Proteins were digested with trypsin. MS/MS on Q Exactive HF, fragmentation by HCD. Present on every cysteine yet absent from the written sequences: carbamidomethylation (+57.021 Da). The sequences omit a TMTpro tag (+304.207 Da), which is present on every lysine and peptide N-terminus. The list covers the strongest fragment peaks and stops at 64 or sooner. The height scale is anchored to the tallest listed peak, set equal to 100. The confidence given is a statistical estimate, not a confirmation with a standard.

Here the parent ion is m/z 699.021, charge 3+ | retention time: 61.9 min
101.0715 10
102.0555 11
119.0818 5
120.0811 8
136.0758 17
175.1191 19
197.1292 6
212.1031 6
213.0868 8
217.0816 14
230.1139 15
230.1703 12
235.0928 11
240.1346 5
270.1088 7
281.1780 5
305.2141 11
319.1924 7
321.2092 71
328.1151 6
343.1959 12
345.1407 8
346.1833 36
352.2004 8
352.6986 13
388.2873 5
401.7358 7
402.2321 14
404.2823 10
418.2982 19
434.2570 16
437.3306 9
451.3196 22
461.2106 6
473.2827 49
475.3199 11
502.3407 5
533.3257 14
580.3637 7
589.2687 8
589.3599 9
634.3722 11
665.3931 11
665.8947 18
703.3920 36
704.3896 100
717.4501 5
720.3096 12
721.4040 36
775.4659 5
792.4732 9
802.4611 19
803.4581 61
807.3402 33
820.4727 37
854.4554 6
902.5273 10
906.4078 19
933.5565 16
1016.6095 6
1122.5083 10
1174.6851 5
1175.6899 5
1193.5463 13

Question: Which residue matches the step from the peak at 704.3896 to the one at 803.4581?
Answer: A gap of 99.0685 fits valine (V), residue mass 99.0684.

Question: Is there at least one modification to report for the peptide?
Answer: No, there is none to report.

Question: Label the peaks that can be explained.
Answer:
Imm-Q 101.07
Imm-E 102.06
y1 175.12
whole tag 305.21
y3 346.18
b1 418.30
y4 461.21
b2 475.32
y5 589.27
b3 589.36
b4 704.39
y6 720.31
a5 775.47
b5 803.46
y7 807.34
b6 902.53
y8 906.41

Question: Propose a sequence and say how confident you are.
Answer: LGNDVVASEVSMQDGNR
How sure: 99%

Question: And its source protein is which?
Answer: Pleckstrin homology (PH) domain-containing protein (DL4605C, F4JNE2), residues 2807 to 2823; number of other genes with the same peptide: 5.

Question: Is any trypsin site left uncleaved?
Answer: Count: 0.

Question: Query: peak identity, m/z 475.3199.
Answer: Ion: b2. m/z: 475.3199. Corresponds to the first 2 residues (LG), charge 1+.

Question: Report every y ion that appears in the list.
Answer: y1, y3, y4, y5, y6, y7 and y8.